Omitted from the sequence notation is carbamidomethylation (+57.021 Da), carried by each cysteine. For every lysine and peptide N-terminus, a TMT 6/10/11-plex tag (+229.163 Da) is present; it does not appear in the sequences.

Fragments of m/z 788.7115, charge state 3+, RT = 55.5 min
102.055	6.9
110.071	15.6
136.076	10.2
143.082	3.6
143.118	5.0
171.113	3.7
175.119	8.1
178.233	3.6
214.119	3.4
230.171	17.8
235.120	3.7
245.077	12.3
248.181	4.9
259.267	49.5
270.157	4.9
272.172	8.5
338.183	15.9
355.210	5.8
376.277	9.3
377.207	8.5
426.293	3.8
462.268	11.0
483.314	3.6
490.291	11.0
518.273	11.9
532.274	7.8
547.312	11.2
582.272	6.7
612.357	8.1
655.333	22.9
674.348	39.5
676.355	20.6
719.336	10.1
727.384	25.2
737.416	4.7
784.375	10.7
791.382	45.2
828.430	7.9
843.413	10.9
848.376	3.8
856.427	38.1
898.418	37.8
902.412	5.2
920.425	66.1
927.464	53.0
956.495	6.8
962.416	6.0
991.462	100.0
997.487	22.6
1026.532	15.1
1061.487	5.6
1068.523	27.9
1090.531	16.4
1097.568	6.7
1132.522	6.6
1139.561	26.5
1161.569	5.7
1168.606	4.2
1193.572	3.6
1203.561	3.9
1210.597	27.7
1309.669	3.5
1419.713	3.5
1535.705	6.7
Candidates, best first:
1) M(+15.99)LGEDEAVAAAVNEHYM(+15.99)PR - 99%
Chemical formula: C97[13C]4H159N26[15N]O34S2; Monoisotopic mass: 2363.1089 Da; Precursor mass error: +1.6 ppm; Share of listed intensity explained: 78%; Bonds covered: 17 of 18; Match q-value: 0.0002; Source protein: Glycine--tRNA ligase beta subunit (glyS, P54381); Location: 419-437
Peak identities: 102.055 is immonium E, 110.071 is immonium H, 136.076 is immonium Y, 175.119 is y1, 214.119 is int(AAA), 230.171 is whole tag, 272.172 is y2, 355.210 is y3-CH4SO, 377.207 is b1, 426.293 is b2-CH4SO, 483.314 is b3-CH4SO, 490.291 is b2, 518.273 is y4-CH4SO, 547.312 is b3, 582.272 is y4, 612.357 is b4-CH4SO, 655.333 is y5-CH4SO, 676.355 is b4, 719.336 is y5, 727.384 is b5-CH4SO, 784.375 is y6-CH4SO, 791.382 is b5, 848.376 is y6, 856.427 is b6-CH4SO, 898.418 is y7-CH4SO, 902.412 is b6-H2O, 920.425 is b6, 927.464 is b7-CH4SO, 962.416 is y7, 991.462 is b7, 997.487 is y8-CH4SO, 1026.532 is b8-CH4SO, 1061.487 is y8, 1068.523 is y9-CH4SO, 1090.531 is b8, 1097.568 is b9-CH4SO, 1132.522 is y9, 1139.561 is y10-CH4SO, 1161.569 is b9, 1168.606 is b10-CH4SO, 1203.561 is y10, 1210.597 is y11-CH4SO, 1309.669 is y12-CH4SO

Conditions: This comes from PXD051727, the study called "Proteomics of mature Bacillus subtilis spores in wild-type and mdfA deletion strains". Species sampled: Bacillus subtilis PY79. Conditions of this sample: strain: PY79; material: mature spores; extract: high pH reversed-phase peptide fraction; fraction: 2. Digestion protease: trypsin. Analysis was carried out on Orbitrap Fusion.